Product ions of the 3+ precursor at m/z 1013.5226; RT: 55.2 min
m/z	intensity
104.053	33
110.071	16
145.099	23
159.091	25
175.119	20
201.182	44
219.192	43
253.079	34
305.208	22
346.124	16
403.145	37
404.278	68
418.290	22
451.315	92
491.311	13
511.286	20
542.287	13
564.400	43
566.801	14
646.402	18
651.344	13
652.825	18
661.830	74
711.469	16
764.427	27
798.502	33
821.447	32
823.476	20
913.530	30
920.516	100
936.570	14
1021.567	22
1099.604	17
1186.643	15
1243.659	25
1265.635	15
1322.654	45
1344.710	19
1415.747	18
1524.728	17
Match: (+304.21)-VSC(+57.02)LGVTEDGMAVATGSWDSFLK(+304.21) (secure, 99%)
Modifications: an iTRAQ 8-plex tag on the N-terminus, carbamidomethylation on C3 and an iTRAQ 8-plex tag on K23 | Formula: C119[13C]14H212N32[15N]2O42S2 | Precursor mass error: +3.6 ppm | Matched intensity: 65% | Measured neutral mass: 3037.546 Da
Peak assignments:
104.053	33	imm. M
110.071	16	n/a
145.099	23	n/a
159.091	25	imm. W
175.119	20	n/a
201.182	44	n/a
219.192	43	n/a
253.079	34	n/a
305.208	22	n/a
346.124	16	int TED
403.145	37	int TEDG
404.278	68	b1
418.290	22	n/a
451.315	92	y1
491.311	13	b2
511.286	20	n/a
542.287	13	n/a
564.400	43	y2
566.801	14	n/a
646.402	18	n/a
651.344	13	b3
652.825	18	n/a
661.830	74	n/a
711.469	16	y3
764.427	27	b4
798.502	33	y4
821.447	32	b5
823.476	20	n/a
913.530	30	y5
920.516	100	b6
936.570	14	n/a
1021.567	22	b7
1099.604	17	y6
1186.643	15	y7
1243.659	25	y8
1265.635	15	b9
1322.654	45	b10
1344.710	19	y9
1415.747	18	y10
1524.728	17	b12

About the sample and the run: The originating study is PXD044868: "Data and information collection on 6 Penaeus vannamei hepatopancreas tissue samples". The sample was obtained from Penaeus vannamei. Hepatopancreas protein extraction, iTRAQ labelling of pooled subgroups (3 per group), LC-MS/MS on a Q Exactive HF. Experimental condition: material: hepatopancreas; treatment: white spot syndrome virus infection; time: 12 h post infection. Cleavage enzyme: trypsin. Acquisition was done on Q Exactive HF.